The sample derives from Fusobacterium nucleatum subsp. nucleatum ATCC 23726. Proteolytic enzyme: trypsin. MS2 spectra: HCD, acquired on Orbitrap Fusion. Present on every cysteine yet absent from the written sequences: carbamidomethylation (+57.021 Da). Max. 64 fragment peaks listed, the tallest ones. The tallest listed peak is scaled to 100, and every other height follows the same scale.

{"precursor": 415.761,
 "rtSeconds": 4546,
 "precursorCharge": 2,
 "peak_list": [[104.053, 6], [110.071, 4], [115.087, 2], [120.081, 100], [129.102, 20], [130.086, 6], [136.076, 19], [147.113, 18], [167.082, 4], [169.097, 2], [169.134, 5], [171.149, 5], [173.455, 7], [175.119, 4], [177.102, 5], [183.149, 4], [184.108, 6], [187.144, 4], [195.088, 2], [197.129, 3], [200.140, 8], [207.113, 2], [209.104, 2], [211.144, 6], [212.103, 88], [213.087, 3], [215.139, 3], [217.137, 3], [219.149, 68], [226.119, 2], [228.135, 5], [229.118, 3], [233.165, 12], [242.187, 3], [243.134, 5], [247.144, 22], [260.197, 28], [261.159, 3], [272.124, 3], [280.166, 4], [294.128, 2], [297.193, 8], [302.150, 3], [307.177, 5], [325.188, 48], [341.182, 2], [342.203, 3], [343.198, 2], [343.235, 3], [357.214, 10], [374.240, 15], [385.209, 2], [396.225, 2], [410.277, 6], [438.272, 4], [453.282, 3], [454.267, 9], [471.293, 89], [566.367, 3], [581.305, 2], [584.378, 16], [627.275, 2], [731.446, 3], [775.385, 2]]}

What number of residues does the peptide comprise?
The peptide has 7 residues.

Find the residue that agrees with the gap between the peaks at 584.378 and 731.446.
The spacing comes out at 147.068. That corresponds to phenylalanine (F), residue mass 147.068.

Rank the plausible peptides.
VFIPNIK
P(correct): 99%
Other contenders: n/a

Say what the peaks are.
120.081 → Imm-F
471.293 → y4
212.103 → internal PN
219.149 → a2
325.188 → internal IPN
260.197 → y2
247.144 → b2
129.102 → y1-H2O
147.113 → y1
584.378 → y5
374.240 → y3
233.165 → internal FI-CO
357.214 → y3-NH3
454.267 → y4-NH3
200.140 → internal NI-CO
130.086 → y1-NH3
211.144 → internal IP
184.108 → internal PN-CO
228.135 → internal NI
183.149 → internal IP-CO
438.272 → internal IPNI
242.187 → y2-H2O
731.446 → y6
453.282 → y4-H2O
261.159 → internal FI

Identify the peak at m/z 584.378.
For m/z 584.378, the assignment is y5: the last 5 residues (IPNIK), charge 1+.